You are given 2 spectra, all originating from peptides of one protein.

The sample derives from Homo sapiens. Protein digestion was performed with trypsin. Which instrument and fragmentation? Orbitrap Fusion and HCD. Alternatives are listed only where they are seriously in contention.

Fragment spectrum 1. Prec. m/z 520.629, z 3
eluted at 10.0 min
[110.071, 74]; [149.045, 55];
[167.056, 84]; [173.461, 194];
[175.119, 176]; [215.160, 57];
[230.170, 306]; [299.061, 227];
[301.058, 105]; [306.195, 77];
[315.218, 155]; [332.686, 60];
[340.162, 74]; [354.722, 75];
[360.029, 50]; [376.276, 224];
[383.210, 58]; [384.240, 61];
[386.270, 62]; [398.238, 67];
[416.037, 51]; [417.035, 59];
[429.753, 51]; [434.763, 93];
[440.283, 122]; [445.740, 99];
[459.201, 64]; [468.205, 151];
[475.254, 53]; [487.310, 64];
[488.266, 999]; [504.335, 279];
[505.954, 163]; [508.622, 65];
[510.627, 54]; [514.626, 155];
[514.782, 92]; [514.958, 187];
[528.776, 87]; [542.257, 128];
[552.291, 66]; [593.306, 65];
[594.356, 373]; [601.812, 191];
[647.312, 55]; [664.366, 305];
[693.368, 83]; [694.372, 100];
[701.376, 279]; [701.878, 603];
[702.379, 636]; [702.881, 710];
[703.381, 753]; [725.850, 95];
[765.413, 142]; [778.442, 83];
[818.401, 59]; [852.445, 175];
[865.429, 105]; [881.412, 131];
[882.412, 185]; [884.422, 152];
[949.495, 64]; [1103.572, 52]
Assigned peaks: y1 +K(tmt) 376.276 | y2 +Q 504.335 | y3 +C(cam) 664.366 | y3^2+ 332.686 | y4 +T 765.413 | y4^2+ 383.210 | y5 +S 852.445 | y6 +P 949.495 | y6^2+ 475.254 | y8 +PG 1103.572 | y8^2+ 552.291 | b1 +(tmt)-R 386.270 | b4^2+ +APG 306.195 | b5^2+ +P 354.722 | b6^2+ +S 398.238 | b8^2+ +TC(cam) 528.776 | y2-NH3 487.310 | b2-NH3 440.283 | b4-NH3 594.356 | b6-NH3 778.442 | p-H2O^3+ 514.626 | p-NH3^3+ 514.958 | whole tag 230.170
Possible identities:
1. (tmt)-RAPGPSTC(cam)QK(tmt), probability 99%

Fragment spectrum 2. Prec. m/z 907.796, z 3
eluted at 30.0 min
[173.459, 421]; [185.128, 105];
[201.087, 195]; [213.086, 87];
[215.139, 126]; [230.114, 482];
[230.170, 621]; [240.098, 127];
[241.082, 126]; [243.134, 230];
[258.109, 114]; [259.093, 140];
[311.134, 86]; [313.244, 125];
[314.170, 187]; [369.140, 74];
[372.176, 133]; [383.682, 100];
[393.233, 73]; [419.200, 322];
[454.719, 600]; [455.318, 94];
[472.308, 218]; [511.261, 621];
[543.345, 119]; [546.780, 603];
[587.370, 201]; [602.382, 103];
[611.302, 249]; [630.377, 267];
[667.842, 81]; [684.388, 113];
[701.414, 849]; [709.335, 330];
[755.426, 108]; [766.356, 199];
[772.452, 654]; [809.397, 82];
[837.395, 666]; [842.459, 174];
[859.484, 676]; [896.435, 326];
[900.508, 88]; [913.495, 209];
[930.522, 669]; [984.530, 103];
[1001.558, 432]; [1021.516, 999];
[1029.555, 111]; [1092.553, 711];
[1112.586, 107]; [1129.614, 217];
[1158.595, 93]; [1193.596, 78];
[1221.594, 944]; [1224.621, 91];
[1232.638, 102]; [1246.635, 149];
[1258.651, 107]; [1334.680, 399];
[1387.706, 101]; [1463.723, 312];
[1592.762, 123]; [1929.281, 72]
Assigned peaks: y2 +PN 230.114 | y3 +K(tmt) 587.370 | y4 +N 701.414 | y5 +A 772.452 | y6 +S 859.484 | y7 +A 930.522 | y8 +A 1001.558 | y9 +Q 1129.614 | y10 +E 1258.651 | y11 +E 1387.706 | b1 +(tmt)-Y 393.233 | b4 +SND 709.335 | b5 +G 766.356 | b6 +A 837.395 | b8 +AL 1021.516 | b9 +A 1092.553 | b10 +E 1221.594 | b11 +L 1334.680 | b12 +E 1463.723 | b13 +E 1592.762 | b20^2+ 1246.635 | y2-NH3 213.086 | y4-NH3 684.388 | y5-NH3 755.426 | y6-NH3 842.459 | y7-NH3 913.495 | y8-NH3 984.530 | y9-NH3 1112.586 | a6 809.397 | a10 1193.596 | int AL 185.128 | int AE 201.087 | int EL-CO 215.139 | int EQ-H2O 240.098 | int EE-H2O 241.082 | int EL 243.134 | int EQ 258.109 | int EE 259.093 | int LAE 314.170 | int ELE 372.176 | int K(tmt)P 455.318 | int NK(tmt) 472.308 | int ANK(tmt) 543.345 | int SANK(tmt) 630.377 | whole tag 230.170
Possible identities:
1. (tmt)-YSNDGAALAELEEQAASANK(tmt)PN, probability 99%

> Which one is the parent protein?
A-kinase anchor protein 4 (AKAP4, Q5JQC9).

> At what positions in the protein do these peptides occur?
RAPGPSTCQK (605-614), YSNDGAALAELEEQAASANKPN (714-735).

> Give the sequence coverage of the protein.
They account for 32 of the protein's 854 residues (4%).